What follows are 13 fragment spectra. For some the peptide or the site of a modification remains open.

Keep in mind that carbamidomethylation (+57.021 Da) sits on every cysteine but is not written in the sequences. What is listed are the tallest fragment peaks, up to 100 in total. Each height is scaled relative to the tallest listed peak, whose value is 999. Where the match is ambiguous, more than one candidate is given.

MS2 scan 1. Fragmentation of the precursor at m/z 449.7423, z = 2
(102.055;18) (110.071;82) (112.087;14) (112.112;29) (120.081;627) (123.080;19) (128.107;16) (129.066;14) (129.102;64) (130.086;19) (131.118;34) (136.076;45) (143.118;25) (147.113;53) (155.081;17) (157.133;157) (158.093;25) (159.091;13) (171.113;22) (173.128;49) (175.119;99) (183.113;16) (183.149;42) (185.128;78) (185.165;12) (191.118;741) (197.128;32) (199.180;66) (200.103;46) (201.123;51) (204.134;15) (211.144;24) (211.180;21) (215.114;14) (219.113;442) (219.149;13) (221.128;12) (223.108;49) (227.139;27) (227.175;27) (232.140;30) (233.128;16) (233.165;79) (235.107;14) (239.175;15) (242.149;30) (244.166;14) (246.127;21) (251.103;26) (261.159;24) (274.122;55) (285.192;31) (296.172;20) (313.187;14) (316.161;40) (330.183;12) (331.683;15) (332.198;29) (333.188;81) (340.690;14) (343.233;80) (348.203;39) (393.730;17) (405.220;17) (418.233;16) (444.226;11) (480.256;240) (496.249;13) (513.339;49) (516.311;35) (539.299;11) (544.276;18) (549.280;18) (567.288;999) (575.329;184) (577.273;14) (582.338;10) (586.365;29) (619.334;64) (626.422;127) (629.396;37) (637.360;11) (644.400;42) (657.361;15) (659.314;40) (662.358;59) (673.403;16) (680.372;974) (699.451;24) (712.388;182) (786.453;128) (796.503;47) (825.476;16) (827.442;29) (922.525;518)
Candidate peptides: {"AFLSFTGR": "98%"}
PTMs: none
Theoretical neutral mass: 897.4709 Da
Mass error: -0.9 ppm
Explained intensity: 60%
Neutral mass: 897.470 Da
Labelled peaks: 175.12 (y1), 232.14 (y2), 333.19 (y3), 480.26 (y4), 567.29 (y5), 680.37 (y6), 340.69 (y6++), 827.44 (y7), 219.11 (b2), 332.20 (b3), 158.09 (y1-NH3), 215.11 (y2-NH3), 316.16 (y3-NH3), 549.28 (y5-H2O), 662.36 (y6-H2O), 331.68 (y6-H2O++), 405.22 (y7-H2O++), 191.12 (a2), 173.13 (int. LS-CO), 183.11 (int. LS-H2O), 201.12 (int. LS), 233.17 (int. FL-CO), 235.11 (int. SF), 261.16 (int. FL), 112.09 (immonium R-NH3), 120.08 (immonium F)

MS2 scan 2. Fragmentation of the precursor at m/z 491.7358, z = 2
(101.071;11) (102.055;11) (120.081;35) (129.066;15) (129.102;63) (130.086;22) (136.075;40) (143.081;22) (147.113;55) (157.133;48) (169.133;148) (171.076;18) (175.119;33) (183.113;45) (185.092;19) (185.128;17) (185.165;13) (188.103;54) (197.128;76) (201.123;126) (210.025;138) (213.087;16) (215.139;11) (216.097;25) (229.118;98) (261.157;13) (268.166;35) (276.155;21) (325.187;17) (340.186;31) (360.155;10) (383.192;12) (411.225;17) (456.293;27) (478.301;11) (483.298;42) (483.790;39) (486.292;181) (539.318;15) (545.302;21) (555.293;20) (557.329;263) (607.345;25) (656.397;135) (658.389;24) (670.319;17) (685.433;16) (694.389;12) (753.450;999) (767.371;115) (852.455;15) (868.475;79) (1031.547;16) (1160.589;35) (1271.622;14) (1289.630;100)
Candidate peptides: {"NTPDFFNK": "85%"}
PTMs: none
Theoretical neutral mass: 981.4556 Da
Mass error: +1.5 ppm
Explained intensity: 12%
Neutral mass: 981.457 Da
Labelled peaks: 147.11 (y1), 261.16 (y2), 555.29 (y4), 670.32 (y5), 767.37 (y6), 216.10 (b2), 129.10 (y1-H2O), 130.09 (y1-NH3), 188.10 (a2), 120.08 (immonium F)

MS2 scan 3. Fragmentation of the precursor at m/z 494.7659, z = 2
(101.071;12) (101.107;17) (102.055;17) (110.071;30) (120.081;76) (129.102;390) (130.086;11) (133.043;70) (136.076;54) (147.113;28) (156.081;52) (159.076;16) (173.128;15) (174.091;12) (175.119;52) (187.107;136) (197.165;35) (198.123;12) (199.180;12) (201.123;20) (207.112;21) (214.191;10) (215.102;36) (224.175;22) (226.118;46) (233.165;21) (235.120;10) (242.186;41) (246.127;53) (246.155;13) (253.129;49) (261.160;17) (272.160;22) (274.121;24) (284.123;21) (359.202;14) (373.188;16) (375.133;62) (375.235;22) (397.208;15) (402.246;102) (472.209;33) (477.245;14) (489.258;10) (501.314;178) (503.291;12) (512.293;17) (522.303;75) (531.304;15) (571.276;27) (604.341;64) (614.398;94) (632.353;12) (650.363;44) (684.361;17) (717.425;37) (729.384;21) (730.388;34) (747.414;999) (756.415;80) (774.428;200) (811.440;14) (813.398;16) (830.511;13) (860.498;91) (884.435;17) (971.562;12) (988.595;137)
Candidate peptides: {"DVCIVGVAR": "90%"}
PTMs: only the fixed ones
Theoretical neutral mass: 987.5172 Da
Mass error: +0.1 ppm
Explained intensity: 24%
Neutral mass: 987.517 Da
Labelled peaks: 175.12 (y1), 246.16 (y2), 402.25 (y4), 501.31 (y5), 614.40 (y6), 774.43 (y7), 215.10 (b2), 375.13 (b3), 187.11 (a2), 373.19 (int. VCI), 133.04 (immonium C(cam))

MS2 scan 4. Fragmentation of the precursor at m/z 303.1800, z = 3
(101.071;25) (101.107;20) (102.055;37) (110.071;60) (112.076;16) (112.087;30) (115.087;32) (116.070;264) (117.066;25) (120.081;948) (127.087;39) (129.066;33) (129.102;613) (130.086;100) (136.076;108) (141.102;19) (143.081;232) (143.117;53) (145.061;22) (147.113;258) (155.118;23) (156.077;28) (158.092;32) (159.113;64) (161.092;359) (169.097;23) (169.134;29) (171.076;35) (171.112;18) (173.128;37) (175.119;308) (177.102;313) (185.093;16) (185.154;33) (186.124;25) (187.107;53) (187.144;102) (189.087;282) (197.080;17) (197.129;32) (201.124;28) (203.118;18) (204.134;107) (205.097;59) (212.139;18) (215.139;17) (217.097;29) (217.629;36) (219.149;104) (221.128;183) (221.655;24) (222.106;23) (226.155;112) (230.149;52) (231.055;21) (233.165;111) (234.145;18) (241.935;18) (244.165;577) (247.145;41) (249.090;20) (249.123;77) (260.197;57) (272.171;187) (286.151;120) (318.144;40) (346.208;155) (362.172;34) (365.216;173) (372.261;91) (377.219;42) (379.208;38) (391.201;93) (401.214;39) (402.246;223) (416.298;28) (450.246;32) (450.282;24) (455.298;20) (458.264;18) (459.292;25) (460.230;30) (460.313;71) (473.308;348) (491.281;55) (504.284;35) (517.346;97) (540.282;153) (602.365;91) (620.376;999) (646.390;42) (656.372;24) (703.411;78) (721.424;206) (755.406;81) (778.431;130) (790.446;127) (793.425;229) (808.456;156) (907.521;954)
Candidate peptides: {"VSTFTKPK": "99%"}
PTMs: none
Theoretical neutral mass: 906.5175 Da
Mass error: +0.8 ppm
Explained intensity: 50%
Neutral mass: 906.518 Da
Labelled peaks: 147.11 (y1), 244.17 (y2), 372.26 (y3), 473.31 (y4), 620.38 (y5), 721.42 (y6), 808.46 (y7), 187.11 (b2), 129.10 (y1-H2O), 130.09 (y1-NH3), 226.16 (y2-H2O), 455.30 (y4-H2O), 602.37 (y5-H2O), 703.41 (y6-H2O), 790.45 (y7-H2O), 169.10 (b2-H2O), 159.11 (a2), 907.52 (precursor), 377.22 (int. FTK), 101.11 (immonium K), 120.08 (immonium F)

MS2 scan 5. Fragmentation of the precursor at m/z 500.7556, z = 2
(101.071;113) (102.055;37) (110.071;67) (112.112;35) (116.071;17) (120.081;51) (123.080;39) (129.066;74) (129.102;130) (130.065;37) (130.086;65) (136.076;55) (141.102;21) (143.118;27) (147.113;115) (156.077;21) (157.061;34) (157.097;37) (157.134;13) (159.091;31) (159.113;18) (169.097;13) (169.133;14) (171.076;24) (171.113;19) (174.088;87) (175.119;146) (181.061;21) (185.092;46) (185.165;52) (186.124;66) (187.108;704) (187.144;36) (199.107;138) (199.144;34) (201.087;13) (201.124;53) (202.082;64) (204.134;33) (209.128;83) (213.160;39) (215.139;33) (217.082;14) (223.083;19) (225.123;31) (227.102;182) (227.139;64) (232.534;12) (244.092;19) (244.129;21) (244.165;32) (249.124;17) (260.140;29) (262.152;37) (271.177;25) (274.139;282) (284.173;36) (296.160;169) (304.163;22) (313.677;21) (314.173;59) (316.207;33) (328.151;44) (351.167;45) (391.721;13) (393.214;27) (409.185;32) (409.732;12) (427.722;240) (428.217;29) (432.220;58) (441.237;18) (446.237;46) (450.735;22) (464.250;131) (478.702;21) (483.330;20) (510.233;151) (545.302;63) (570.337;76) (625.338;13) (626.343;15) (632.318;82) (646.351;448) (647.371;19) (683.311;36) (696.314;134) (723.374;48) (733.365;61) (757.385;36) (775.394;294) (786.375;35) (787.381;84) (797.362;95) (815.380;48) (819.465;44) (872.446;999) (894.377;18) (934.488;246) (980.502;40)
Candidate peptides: {"GAPETIQER": "95%"}
PTMs: none
Theoretical neutral mass: 999.4985 Da
Mass error: -1.9 ppm
Explained intensity: 34%
Neutral mass: 999.497 Da
Labelled peaks: 175.12 (y1), 304.16 (y2), 432.22 (y3), 545.30 (y4), 646.35 (y5), 775.39 (y6), 872.45 (y7), 129.07 (b2), 757.39 (y6-H2O), 427.72 (y7-H2O++), 428.22 (y7-NH3++), 101.07 (a2), 328.15 (int. PET), 441.24 (int. PETI), 102.06 (immonium E)

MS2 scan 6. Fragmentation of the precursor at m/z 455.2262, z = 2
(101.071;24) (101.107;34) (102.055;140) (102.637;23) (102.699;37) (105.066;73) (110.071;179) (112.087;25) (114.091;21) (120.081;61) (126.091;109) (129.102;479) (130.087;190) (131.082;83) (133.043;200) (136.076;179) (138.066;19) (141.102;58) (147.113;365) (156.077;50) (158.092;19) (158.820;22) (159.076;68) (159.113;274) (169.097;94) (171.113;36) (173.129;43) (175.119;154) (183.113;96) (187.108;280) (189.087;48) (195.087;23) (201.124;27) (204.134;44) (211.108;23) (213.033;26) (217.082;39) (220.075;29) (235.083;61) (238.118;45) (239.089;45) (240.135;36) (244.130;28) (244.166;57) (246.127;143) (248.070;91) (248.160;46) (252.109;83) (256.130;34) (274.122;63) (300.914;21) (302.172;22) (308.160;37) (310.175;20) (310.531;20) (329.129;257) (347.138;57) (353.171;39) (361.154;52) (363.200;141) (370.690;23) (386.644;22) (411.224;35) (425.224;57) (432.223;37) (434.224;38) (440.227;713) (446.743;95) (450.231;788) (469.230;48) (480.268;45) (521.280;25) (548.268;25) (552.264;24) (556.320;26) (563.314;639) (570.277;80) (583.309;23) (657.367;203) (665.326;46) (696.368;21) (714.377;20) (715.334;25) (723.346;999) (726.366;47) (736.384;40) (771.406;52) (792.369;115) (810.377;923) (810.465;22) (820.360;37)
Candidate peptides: {"VSCLSTSR": "95%"}
PTMs: only the fixed ones
Theoretical neutral mass: 908.4386 Da
Mass error: -0.8 ppm
Explained intensity: 54%
Neutral mass: 908.438 Da
Labelled peaks: 175.12 (y1), 363.20 (y3), 450.23 (y4), 563.31 (y5), 723.35 (y6), 810.38 (y7), 187.11 (b2), 347.14 (b3), 158.09 (y1-NH3), 432.22 (y4-H2O), 353.17 (y6-H2O++), 792.37 (y7-H2O), 169.10 (b2-H2O), 329.13 (b3-H2O), 159.11 (a2), 173.13 (int. LS-CO), 183.11 (int. LS-H2O), 189.09 (int. ST), 201.12 (int. LS), 220.08 (int. SC-CO), 246.13 (int. CL-CO), 248.07 (int. SC), 274.12 (int. CL), 302.17 (int. LST), 361.15 (int. SCL), 112.09 (immonium R-NH3), 133.04 (immonium C(cam))

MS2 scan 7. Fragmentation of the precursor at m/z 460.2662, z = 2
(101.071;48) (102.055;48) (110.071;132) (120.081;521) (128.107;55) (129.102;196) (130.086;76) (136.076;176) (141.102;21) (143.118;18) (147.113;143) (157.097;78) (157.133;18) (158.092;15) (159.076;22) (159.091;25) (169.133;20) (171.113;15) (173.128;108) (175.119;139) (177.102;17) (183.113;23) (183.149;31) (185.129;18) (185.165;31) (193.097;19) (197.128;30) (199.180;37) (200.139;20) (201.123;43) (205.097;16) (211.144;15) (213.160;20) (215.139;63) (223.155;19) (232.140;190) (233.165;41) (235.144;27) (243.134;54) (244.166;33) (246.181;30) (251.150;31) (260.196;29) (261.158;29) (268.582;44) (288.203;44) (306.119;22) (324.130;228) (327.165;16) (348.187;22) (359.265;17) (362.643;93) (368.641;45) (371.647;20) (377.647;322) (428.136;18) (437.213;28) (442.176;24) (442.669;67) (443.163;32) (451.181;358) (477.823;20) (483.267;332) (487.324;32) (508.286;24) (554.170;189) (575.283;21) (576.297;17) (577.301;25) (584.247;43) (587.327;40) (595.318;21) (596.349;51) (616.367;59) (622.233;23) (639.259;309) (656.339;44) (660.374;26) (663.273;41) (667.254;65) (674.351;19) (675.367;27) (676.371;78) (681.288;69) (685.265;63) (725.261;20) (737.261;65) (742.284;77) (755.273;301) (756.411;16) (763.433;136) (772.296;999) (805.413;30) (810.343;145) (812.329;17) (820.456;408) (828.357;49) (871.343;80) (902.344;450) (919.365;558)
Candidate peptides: {"VGFEQLVK": "98%"}
PTMs: none
Theoretical neutral mass: 918.5175 Da
Mass error: +0.4 ppm
Explained intensity: 21%
Neutral mass: 918.518 Da
Labelled peaks: 147.11 (y1), 246.18 (y2), 359.27 (y3), 487.32 (y4), 244.17 (y4++), 616.37 (y5), 763.43 (y6), 820.46 (y7), 157.10 (b2), 674.35 (b6), 130.09 (y1-NH3), 656.34 (b6-H2O), 129.10 (a2), 101.07 (immonium Q), 102.06 (immonium E), 120.08 (immonium F)

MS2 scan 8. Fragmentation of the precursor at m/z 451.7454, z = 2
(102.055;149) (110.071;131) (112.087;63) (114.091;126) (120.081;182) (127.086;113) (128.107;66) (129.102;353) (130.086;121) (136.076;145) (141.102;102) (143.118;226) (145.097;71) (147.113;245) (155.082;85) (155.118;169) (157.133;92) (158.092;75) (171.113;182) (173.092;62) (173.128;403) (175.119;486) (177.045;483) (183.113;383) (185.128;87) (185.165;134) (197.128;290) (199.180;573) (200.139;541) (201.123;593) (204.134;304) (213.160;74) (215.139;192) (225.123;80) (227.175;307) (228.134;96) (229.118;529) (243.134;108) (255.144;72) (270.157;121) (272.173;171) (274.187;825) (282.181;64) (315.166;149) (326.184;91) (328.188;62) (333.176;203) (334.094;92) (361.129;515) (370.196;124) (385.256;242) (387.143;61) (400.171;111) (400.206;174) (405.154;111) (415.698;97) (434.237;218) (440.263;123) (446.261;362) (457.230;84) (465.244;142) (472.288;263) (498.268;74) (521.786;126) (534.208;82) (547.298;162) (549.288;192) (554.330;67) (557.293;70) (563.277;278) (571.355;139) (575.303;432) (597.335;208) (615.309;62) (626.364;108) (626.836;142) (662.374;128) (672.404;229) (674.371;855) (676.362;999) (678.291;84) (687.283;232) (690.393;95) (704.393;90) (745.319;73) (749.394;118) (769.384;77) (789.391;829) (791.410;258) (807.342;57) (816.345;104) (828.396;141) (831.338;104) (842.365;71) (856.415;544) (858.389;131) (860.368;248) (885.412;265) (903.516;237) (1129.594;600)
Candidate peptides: {"LDVELEGK": "99%"}
PTMs: none
Theoretical neutral mass: 901.4757 Da
Mass error: +0.6 ppm
Explained intensity: 25%
Neutral mass: 901.476 Da
Labelled peaks: 147.11 (y1), 204.13 (y2), 333.18 (y3), 446.26 (y4), 575.30 (y5), 674.37 (y6), 789.39 (y7), 229.12 (b2), 328.19 (b3), 457.23 (b4), 129.10 (y1-H2O), 130.09 (y1-NH3), 315.17 (y3-H2O), 557.29 (y5-H2O), 201.12 (a2), 102.06 (immonium E)

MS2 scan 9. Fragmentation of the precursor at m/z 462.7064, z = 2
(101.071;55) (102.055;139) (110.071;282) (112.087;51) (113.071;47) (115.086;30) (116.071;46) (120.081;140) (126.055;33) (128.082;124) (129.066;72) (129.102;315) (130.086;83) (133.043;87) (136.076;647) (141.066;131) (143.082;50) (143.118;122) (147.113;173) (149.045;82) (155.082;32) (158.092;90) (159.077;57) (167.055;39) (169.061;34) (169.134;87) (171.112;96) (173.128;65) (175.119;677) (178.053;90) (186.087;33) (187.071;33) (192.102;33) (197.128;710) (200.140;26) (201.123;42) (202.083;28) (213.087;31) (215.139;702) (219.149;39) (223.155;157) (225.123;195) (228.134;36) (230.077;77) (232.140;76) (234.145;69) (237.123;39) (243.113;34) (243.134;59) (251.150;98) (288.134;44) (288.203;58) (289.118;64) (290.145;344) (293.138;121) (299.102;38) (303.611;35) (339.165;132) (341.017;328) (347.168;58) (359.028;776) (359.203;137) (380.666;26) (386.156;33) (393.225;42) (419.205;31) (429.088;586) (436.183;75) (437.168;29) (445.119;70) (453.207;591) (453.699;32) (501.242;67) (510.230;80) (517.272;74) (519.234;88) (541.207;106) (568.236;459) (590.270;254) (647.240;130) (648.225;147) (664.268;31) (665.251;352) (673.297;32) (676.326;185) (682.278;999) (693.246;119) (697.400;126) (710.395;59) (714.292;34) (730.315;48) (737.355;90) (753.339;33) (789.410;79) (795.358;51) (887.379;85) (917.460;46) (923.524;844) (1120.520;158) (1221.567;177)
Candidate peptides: {"ELNDYDR": "98%"}
PTMs: none
Theoretical neutral mass: 923.3985 Da
Mass error: -0.2 ppm
Explained intensity: 37%
Neutral mass: 923.398 Da
Labelled peaks: 175.12 (y1), 290.15 (y2), 453.21 (y3), 568.24 (y4), 682.28 (y5), 795.36 (y6), 243.13 (b2), 158.09 (y1-NH3), 436.18 (y3-NH3), 664.27 (y5-H2O), 665.25 (y5-NH3), 225.12 (b2-H2O), 339.17 (b3-H2O), 102.06 (a1), 215.14 (a2), 453.70 (precursor-H2O++), 112.09 (immonium R-NH3), 136.08 (immonium Y)

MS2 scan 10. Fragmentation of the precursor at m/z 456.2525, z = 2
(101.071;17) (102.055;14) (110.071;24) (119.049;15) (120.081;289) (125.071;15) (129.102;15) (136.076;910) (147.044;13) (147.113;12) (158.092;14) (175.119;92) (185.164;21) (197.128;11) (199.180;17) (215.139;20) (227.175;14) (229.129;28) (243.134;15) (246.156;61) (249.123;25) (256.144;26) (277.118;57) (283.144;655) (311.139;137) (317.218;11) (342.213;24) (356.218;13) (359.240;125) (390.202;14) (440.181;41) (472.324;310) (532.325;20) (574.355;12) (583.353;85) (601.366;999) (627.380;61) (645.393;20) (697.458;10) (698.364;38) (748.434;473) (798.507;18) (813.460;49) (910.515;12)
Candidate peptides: {"YFELLAR": "95%"}
PTMs: none
Theoretical neutral mass: 910.4913 Da
Mass error: -0.9 ppm
Explained intensity: 91%
Neutral mass: 910.490 Da
Labelled peaks: 175.12 (y1), 246.16 (y2), 359.24 (y3), 472.32 (y4), 601.37 (y5), 748.43 (y6), 311.14 (b2), 440.18 (b3), 158.09 (y1-NH3), 229.13 (y2-NH3), 342.21 (y3-NH3), 583.35 (y5-H2O), 283.14 (a2), 199.18 (int. LL-CO), 215.14 (int. EL-CO), 227.18 (int. LL), 243.13 (int. EL), 249.12 (int. FE-CO), 277.12 (int. FE), 356.22 (int. ELL), 390.20 (int. FEL), 102.06 (immonium E), 120.08 (immonium F), 136.08 (immonium Y)

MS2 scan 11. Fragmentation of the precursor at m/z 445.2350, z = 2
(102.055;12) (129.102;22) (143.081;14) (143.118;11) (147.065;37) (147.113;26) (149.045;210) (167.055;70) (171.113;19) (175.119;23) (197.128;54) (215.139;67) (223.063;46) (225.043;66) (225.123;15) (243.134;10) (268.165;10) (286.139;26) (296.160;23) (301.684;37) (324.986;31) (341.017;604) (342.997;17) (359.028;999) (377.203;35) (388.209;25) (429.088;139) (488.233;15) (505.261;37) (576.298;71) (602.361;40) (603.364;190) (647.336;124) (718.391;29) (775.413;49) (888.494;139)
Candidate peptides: {"ELAAQTEK": "90%"}
PTMs: none
Theoretical neutral mass: 888.4553 Da
Mass error: +0.2 ppm
Explained intensity: 14%
Neutral mass: 888.455 Da
Labelled peaks: 147.11 (y1), 377.20 (y3), 505.26 (y4), 576.30 (y5), 647.34 (y6), 243.13 (b2), 129.10 (y1-H2O), 488.23 (y4-NH3), 225.12 (b2-H2O), 296.16 (b3-H2O), 102.06 (a1), 215.14 (a2)

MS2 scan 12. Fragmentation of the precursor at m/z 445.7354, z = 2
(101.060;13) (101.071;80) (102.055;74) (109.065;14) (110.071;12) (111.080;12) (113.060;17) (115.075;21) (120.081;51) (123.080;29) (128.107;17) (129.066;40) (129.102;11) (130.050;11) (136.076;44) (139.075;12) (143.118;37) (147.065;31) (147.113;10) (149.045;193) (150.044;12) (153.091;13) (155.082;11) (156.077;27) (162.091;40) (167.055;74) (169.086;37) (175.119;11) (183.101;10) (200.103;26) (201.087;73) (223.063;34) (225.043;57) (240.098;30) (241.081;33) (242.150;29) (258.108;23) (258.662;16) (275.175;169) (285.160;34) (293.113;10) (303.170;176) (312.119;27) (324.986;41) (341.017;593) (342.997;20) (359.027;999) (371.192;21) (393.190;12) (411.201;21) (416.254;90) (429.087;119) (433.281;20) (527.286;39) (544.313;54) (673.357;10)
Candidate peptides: unknown
Neutral mass: 889.456 Da

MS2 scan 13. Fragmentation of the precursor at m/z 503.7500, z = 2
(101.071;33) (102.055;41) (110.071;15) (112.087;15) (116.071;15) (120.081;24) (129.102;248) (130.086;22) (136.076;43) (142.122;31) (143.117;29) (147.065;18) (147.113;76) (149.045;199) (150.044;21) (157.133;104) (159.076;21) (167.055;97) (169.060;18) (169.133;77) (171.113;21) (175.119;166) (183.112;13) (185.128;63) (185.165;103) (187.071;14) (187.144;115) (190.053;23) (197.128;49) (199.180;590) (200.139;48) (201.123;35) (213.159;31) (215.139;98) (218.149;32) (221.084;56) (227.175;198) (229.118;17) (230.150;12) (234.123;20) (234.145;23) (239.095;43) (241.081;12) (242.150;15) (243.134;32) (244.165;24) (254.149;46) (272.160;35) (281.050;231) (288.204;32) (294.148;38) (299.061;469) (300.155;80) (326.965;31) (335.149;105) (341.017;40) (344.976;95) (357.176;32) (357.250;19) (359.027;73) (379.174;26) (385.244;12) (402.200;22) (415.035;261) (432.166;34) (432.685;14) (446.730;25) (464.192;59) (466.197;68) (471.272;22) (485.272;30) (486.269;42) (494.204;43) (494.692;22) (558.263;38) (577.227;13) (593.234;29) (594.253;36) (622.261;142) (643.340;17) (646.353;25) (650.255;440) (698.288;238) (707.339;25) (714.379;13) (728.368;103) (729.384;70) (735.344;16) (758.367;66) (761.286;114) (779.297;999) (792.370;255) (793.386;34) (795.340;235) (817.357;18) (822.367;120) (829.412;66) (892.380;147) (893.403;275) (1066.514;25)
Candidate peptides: {"ITGIQDM(+15.99)GR": "85%"}
PTMs: oxidation on M7
Theoretical neutral mass: 1005.4913 Da
Mass error: -5.8 ppm
Explained intensity: 16%
Neutral mass: 1005.485 Da
Labelled peaks: 175.12 (y1), 379.17 (y3), 494.20 (y4), 622.26 (y5), 735.34 (y6), 792.37 (y7), 215.14 (b2), 272.16 (b3), 385.24 (b4), 239.10 (y4-NH3++), 558.26 (y5-CH4SO), 728.37 (y7-CH4SO), 829.41 (y8-CH4SO), 197.13 (b2-H2O), 254.15 (b3-H2O), 187.14 (a2), 244.17 (a3), 357.25 (a4), 101.07 (immonium Q), 112.09 (immonium R-NH3)

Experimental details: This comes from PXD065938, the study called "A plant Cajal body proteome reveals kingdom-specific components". The sample material stems from Nicotiana benthamiana. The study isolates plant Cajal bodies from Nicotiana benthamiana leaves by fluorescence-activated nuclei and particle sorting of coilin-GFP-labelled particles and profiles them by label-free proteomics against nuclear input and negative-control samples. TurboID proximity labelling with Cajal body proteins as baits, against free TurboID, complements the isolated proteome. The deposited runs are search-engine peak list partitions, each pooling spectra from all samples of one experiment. Proteins were digested with trypsin. Charge deconvolution was applied to those fragments whose charge was readable.